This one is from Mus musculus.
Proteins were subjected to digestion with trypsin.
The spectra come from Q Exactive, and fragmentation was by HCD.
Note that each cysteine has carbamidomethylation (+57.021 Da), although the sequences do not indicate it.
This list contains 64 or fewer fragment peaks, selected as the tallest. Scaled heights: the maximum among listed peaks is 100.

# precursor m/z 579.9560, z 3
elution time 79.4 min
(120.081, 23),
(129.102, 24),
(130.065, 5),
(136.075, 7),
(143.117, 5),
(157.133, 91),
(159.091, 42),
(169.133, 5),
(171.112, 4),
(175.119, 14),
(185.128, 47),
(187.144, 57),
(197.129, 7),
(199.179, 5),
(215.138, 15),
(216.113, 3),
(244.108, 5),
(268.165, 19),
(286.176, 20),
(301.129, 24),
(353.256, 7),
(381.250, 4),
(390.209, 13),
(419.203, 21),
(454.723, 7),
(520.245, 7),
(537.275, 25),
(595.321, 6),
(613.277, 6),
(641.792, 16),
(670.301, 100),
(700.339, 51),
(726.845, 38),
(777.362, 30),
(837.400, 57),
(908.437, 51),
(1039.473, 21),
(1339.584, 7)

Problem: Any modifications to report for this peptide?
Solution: Nope.

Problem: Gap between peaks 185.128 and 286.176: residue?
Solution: The match is threonine (T): gap 101.048, residue mass 101.048.

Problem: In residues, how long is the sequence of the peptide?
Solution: 15 residues.

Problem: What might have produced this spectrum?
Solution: ALTLGGWMAHYFQSR
Match probability: 0.99

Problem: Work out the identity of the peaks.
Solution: imm(F) = 120.081, imm(Y) = 136.075, internal-LG-CO = 143.117, a2 = 157.133, imm(W) = 159.091, internal-LG = 171.112, y1 = 175.119, b2 = 185.128, internal-LT-CO = 187.144, internal-LT-H2O = 197.129, internal-LT = 215.138, internal-GW-CO = 216.113, internal-GW = 244.108, b3-H2O = 268.165, b3 = 286.176, internal-HY = 301.129, b4-H2O = 381.250, y3 = 390.209, y6^2 = 419.203, y7^2 = 454.723, y8^2 = 520.245, y4 = 537.275, y9^2 = 613.277, y10^2 = 641.792, y11^2 = 670.301, y5 = 700.339, y12^2 = 726.845, y13^2 = 777.362, y6 = 837.400, y7 = 908.437, y8 = 1039.473

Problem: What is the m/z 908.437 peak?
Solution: m/z 908.437, ion y7, the last 7 residues (AHYFQSR), charge 1+.

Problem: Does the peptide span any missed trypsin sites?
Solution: Count: 0.